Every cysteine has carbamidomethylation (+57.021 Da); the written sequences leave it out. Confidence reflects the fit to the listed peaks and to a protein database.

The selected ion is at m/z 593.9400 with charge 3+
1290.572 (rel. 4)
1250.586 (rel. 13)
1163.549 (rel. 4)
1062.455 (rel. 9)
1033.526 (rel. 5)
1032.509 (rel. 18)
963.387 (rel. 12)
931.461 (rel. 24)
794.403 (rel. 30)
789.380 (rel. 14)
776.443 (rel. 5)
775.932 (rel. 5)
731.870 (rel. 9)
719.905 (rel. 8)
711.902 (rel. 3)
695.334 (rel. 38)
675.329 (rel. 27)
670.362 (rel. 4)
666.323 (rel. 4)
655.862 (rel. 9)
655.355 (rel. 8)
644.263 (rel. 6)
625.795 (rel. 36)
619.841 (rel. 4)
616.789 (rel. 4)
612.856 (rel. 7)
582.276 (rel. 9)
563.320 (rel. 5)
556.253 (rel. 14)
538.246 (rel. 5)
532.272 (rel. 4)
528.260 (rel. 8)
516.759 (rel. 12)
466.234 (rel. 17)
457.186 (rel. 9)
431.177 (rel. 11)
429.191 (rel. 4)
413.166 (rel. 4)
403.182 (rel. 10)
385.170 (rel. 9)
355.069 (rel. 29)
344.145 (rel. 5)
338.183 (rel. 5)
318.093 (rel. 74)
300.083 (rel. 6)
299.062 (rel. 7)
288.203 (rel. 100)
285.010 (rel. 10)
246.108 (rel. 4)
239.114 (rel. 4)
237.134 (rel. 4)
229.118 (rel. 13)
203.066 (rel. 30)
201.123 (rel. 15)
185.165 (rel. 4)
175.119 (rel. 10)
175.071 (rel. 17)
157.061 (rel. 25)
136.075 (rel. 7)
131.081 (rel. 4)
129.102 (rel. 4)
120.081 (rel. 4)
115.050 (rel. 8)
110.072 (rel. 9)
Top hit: SDDLVSMTHVYEDLR (very likely)
Chemical formula: C75H118N20O28S | Monoisotopic mass: 1778.8145 Da | Explained intensity: 72% | Organism: Homo sapiens
Assignments: imm H (110.072), imm Y (136.075), a2 (175.071), y1 (175.119), int(DL-CO) (201.123), b2 (203.066), int(DL) (229.118), int(HV) (237.134), int(TH) (239.114), y2 (288.203), b3-H2O (300.083), b3 (318.093), int(THV) (338.183), int(DDL) (344.145), a4 (403.182), b4-H2O (413.166), b4 (431.177), int(SMTH) (457.186), y7²⁺ (466.234), y8²⁺ (516.759), y4 (532.272), y9²⁺ (582.276), y10-H2O²⁺ (616.789), y10²⁺ (625.795), y11-H2O²⁺ (666.323), y11²⁺ (675.329), y5 (695.334), y12²⁺ (731.870), y13²⁺ (789.380), y6 (794.403), y7 (931.461), y8 (1032.509), y9 (1163.549), y10 (1250.586)

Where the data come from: Species sampled: Homo sapiens. Fragmentation used: HCD.